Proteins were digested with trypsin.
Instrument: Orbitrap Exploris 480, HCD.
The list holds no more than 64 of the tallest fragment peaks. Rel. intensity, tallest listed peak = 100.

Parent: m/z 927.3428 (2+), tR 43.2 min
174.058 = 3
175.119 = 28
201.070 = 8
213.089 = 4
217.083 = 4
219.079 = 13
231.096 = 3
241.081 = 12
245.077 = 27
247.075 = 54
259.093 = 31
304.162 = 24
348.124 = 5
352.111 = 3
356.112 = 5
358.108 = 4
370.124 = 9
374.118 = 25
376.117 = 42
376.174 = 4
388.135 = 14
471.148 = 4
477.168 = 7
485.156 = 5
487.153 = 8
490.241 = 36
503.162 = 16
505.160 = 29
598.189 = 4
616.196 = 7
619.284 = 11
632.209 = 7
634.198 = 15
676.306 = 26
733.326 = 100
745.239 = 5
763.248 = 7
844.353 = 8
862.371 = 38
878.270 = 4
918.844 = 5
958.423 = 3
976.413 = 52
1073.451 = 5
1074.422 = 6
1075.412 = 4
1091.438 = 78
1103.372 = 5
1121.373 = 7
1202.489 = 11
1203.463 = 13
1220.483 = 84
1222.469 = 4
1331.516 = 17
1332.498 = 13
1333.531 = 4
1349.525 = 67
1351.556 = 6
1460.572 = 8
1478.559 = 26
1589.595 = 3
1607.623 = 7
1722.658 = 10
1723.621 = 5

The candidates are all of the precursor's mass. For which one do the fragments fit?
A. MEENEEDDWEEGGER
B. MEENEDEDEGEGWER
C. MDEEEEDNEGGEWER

Option C.

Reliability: very strong, 99%
Peak identities:
- 175.119: y1
- 217.083: internal-DE-CO
- 219.079: a2
- 231.096: internal-EE-CO
- 241.081: internal-EE-H2O
- 245.077: internal-DE
- 247.075: b2
- 259.093: internal-EE
- 304.162: y2
- 348.124: a3
- 358.108: b3-H2O
- 370.124: internal-EEE-H2O
- 374.118: internal-DEE
- 376.117: b3
- 388.135: internal-EEE
- 477.168: a4
- 487.153: b4-H2O
- 490.241: y3
- 503.162: internal-DEEE
- 505.160: b4
- 616.196: b5-H2O
- 619.284: y4
- 634.198: b5
- 676.306: y5
- 733.326: y6
- 745.239: b6-H2O
- 763.248: b6
- 844.353: y7-H2O
- 862.371: y7
- 878.270: b7
- 976.413: y8
- 1074.422: y9-NH3
- 1091.438: y9
- 1203.463: y10-NH3
- 1220.483: y10
- 1331.516: y11-H2O
- 1332.498: y11-NH3
- 1349.525: y11
- 1478.559: y12
- 1589.595: y13-H2O
- 1607.623: y13